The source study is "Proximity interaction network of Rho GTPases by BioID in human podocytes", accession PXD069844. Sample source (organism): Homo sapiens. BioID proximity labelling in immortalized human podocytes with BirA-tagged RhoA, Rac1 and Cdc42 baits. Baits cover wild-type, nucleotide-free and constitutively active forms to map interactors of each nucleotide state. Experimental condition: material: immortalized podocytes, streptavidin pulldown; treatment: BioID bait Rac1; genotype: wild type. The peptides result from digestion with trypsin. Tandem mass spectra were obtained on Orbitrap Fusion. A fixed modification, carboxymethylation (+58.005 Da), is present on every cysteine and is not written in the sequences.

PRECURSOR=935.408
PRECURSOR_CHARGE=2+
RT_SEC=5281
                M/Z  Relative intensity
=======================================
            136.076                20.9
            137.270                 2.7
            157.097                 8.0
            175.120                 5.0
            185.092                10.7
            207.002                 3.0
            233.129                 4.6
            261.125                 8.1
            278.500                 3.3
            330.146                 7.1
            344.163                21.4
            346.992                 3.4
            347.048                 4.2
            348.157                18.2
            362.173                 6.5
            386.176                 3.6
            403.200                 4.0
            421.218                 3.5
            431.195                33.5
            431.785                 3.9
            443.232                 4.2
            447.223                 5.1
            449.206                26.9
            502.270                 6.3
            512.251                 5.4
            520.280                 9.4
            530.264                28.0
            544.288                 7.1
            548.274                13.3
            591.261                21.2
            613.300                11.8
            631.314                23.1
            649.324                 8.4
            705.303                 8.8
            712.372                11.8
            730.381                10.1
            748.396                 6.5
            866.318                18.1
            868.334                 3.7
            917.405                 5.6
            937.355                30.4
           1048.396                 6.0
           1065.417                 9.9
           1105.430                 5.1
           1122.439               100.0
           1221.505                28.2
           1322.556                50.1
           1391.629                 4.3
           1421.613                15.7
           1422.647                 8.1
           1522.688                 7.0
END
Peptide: SPYTVTVGQACNPSACR
P(correct): 99%
Also possible: none in contention
Chemical formula: C76H120N22O29S2
Calculated mass: 1868.8033 Da
Explained intensity: 84%
Stretches of unproven order: S1-P2, P13-C16
Labelled peaks:
| m/z | ion |
|---|---|
| 1122.44 | y10 |
| 1322.56 | y12 |
| 431.20 | b4-H2O |
| 937.36 | y8 |
| 1221.51 | y11 |
| 530.26 | b5-H2O |
| 449.21 | b4 |
| 631.31 | b6-H2O |
| 344.16 | internal-PYT-H2O |
| 591.26 | y5 |
| 136.08 | imm(Y) |
| 348.16 | b3 |
| 866.32 | y7 |
| 1421.61 | y13 |
| 548.27 | b5 |
| 185.09 | b2 |
| 730.38 | b7-H2O |
| 1065.42 | y9 |
| 520.28 | a5 |
| 705.30 | y6 |
| 649.32 | b6 |
| 261.13 | internal-PY |
| 157.10 | a2 |
| 330.15 | b3-H2O |
| 1522.69 | y14 |
| 362.17 | internal-PYT |
| 748.40 | b7 |
| 1048.40 | y9-NH3 |
| 175.12 | y1 |
| 233.13 | internal-PY-CO |